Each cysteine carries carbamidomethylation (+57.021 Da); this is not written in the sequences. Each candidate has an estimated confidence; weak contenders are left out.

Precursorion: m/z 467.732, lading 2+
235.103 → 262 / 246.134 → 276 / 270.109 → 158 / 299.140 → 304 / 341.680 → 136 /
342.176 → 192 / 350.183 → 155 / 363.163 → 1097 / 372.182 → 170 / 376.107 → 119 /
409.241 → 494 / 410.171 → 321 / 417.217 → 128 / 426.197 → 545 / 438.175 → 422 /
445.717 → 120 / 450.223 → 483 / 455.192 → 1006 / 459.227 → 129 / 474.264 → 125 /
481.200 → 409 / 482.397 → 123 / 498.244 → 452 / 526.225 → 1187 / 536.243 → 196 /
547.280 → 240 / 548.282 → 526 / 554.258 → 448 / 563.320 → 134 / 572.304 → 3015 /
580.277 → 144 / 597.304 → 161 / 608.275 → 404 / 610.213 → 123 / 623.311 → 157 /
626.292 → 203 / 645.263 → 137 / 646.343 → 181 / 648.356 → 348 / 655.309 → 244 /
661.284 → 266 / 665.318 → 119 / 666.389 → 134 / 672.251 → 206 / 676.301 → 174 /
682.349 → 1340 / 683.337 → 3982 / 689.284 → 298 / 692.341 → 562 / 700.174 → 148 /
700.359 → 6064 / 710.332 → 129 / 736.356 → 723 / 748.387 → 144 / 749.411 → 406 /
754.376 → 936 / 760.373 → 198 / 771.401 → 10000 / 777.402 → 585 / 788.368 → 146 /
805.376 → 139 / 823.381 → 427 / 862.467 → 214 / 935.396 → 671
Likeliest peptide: YAQYYVK
Estimated probability: 0.99
Alternatives: -
Calculated mass: 933.4596 Da | Share of listed intensity explained: 68% | Backbone bonds with an ion: 5 of 6 | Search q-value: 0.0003 | Species: Periconia digitata
Fragment matches:
409.241	y3+
572.304	y4+
700.359	y5+
771.401	y6+
235.103	b2+
363.163	b3+
526.225	b4+
689.284	b5+
683.337	y5-NH3+
342.176	y5-NH3++
754.376	y6-NH3+
426.197	internal-YYV
455.192	internal-QYY
554.258	internal-QYYV

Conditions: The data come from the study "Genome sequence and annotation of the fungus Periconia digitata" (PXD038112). Source species: Periconia digitata. Sample details: strain: Y3 (CNCM I-4278); material: mycelium. The protein sample was treated with trypsin for digestion. Recorded on timsTOF Pro.